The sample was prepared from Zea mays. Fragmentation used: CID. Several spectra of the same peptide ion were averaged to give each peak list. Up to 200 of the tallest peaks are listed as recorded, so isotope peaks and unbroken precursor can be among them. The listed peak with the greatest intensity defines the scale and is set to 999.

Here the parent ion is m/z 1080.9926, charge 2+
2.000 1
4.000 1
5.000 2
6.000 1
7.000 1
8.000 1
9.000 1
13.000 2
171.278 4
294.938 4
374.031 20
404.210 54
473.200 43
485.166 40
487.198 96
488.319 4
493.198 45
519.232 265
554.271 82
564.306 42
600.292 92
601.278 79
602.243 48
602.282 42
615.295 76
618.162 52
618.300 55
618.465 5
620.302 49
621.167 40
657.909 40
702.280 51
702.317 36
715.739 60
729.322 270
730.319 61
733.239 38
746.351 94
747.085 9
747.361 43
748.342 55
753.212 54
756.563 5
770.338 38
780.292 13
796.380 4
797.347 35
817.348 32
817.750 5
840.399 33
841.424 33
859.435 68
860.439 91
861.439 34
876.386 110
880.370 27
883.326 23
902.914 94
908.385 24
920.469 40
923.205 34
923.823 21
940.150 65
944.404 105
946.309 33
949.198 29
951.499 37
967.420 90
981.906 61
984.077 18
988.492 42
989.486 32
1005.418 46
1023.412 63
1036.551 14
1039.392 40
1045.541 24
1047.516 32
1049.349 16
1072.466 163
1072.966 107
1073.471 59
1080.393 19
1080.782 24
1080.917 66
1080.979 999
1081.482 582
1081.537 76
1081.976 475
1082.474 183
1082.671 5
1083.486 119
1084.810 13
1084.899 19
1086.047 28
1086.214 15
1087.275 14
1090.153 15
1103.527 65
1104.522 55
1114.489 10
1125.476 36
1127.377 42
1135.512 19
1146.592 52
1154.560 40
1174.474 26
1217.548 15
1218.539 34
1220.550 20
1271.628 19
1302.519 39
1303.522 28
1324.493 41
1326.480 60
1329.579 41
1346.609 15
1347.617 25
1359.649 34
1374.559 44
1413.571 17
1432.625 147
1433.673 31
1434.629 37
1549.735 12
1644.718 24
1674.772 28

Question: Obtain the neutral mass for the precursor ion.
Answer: 2159.971 Da, from (m/z − 1.00728) × 2.

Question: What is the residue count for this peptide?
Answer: It has 18 residues.

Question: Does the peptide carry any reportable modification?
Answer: No, none to report.

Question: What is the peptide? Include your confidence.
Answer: EVEEIESQNDELQVDEQK 0.98

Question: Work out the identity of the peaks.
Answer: 1080.979 prec(2+); 1081.482 prec(2+) isotope; 1081.976 prec(2+) 2nd isotope; 729.322 b(6); 519.232 y(4); 1082.474 prec(2+) 3rd isotope; 1072.466 prec-17(2+); 1432.625 y(12); 1072.966 prec-17(2+) isotope; 944.404 b(8); 487.198 b(4); 746.351 y(6); 600.292 b(5); 601.278 y(5)-17; 859.435 y(7); 1103.527 y(9); 730.319 b(6) isotope; 1073.471 prec-17(2+) 2nd isotope; 618.300 y(5); 1104.522 y(9) isotope; 404.210 y(3); 747.361 y(6) isotope; 988.492 y(8); 602.282 y(5)-17 isotope; 1302.519 b(11); 841.424 y(7)-18; 989.486 y(8) isotope; 1674.772 y(14); 1303.522 b(11) isotope; 1217.548 y(10)

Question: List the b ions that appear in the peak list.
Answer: b4, b5, b6, b8 and b11.

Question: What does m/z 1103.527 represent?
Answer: m/z 1103.527 is assigned as y(9), that is, the last 9 residues (DELQVDEQK), charge 1+.

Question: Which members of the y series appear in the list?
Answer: y3, y4, y5, y6, y7, y8, y9, y10, y12 and y14.